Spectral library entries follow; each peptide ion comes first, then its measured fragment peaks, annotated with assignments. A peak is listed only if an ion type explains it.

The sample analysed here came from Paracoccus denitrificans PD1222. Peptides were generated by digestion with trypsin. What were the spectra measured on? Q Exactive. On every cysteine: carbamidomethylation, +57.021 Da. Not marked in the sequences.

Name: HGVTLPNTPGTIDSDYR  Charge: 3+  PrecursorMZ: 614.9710
127.087:8.76% internal PG-CO|155.082:13.22% internal PG|175.119:12.52% y1|195.088:17.66% b2|212.103:29.86% internal PN|216.098:5.10% internal NT|238.119:11.75% internal TPG-H2O|256.130:12.65% internal TPG|276.147:7.12% b3-H2O|294.156:13.02% b3
303.174:7.21% b6²⁺|313.152:12.62% internal PNT|338.183:100.00% y2|377.194:16.74% b4-H2O|395.204:10.27% b4|410.718:6.08% b8²⁺|480.294:14.56% a5|484.243:5.86% internal PGTID|490.278:31.08% b5-H2O|503.237:12.84% y9-H2O²⁺
508.289:83.15% b5|512.241:24.73% y9²⁺|540.242:23.32% y4|655.269:36.50% y5|719.384:32.47% b7|768.355:16.36% y6|802.421:10.56% b8-H2O|820.430:13.53% b8|869.402:15.04% y7|926.422:35.86% y8
1005.468:11.11% y9-H2O|1023.475:74.12% y9
Chance of being right: 99%

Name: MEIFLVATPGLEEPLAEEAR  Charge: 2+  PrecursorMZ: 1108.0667
175.120:2.92% y1|233.165:3.11% internal IF-CO|243.135:2.33% internal EI|246.156:6.15% y2|261.091:21.17% b2|261.160:11.14% internal IF|360.228:3.10% internal FLV|374.175:19.70% b3|374.246:6.35% internal IFL|390.203:2.92% internal EIF
493.247:2.98% a4|503.290:2.69% internal EIFL|521.244:16.65% b4|606.330:3.27% a5|634.331:6.58% b5|733.393:2.83% b6|785.424:13.10% y7|914.462:7.81% y8|1043.505:3.31% y9|1213.604:7.10% y11
1310.662:100.00% y12|1411.699:19.80% y13|1464.729:2.09% y14-H2O|1465.726:2.43% y14-NH3|1482.746:40.77% y14|1581.805:15.66% y15|1694.894:2.79% y16
Chance of being right: 99%

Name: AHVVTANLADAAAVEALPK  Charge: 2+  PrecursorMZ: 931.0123
129.103:7.07% y1-H2O|181.109:9.61% a2|209.104:100.00% b2|226.154:6.93% y2-H2O|242.150:11.35% internal AAV|244.166:44.31% y2|308.172:96.53% b3|407.241:23.75% b4|428.287:6.41% y4|490.274:11.49% b5-H2O
508.289:6.67% b5|561.316:9.75% b6-H2O|567.800:7.90% b12²⁺|579.325:7.31% b6|603.319:7.62% b13²⁺|693.369:8.23% b7|869.510:6.54% y9|1055.573:14.05% y11|1205.626:6.31% b13|1282.713:8.92% y13
1353.746:8.53% y14|1454.788:14.83% y15|1553.857:15.21% y16|1652.935:6.93% y17
Chance of being right: 99%

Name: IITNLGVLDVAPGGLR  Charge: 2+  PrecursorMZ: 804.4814
175.119:13.04% y1|199.181:45.58% a2|200.140:5.40% internal NL-CO|216.098:30.93% internal TN|227.176:33.50% b2|228.135:8.42% internal NL|285.156:6.21% internal NLG|311.172:6.23% internal ITN-H2O|328.224:8.08% b3|329.182:27.56% internal ITN
386.204:8.63% internal TNLG|414.271:7.40% a4|424.256:8.97% b4-H2O|425.241:5.10% b4-NH3|442.267:24.69% b4|482.272:12.12% y5-NH3|499.298:48.85% y5|555.353:12.45% b5|570.337:33.81% y6|595.347:5.54% b6-NH3
669.405:42.85% y7|694.416:6.53% b7-NH3|784.431:44.29% y8|897.516:79.25% y9|996.586:22.31% y10|1053.606:100.00% y11|1166.690:15.64% y12|1280.729:12.83% y13|1381.784:20.31% y14
Chance of being right: 99%

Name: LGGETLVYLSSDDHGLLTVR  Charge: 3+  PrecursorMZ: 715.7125
171.113:58.65% b2|175.119:57.72% y1|187.071:29.37% internal GE|187.145:31.63% internal TL-CO|201.124:30.61% internal LS|215.140:62.40% internal TL|228.134:42.90% b3|235.146:24.64% internal VY-CO|263.140:40.13% internal VY|376.223:25.66% internal LVY
440.213:50.04% b5-H2O|458.224:17.74% b5|553.299:17.38% b6-H2O|600.304:66.79% y11²⁺|656.848:62.02% y12²⁺|658.425:41.43% y6|738.379:100.00% y13²⁺|787.914:62.75% y14²⁺|795.490:57.63% y7|844.454:31.22% y15²⁺
1112.571:39.66% y10|1199.600:96.85% y11
Chance of being right: 99%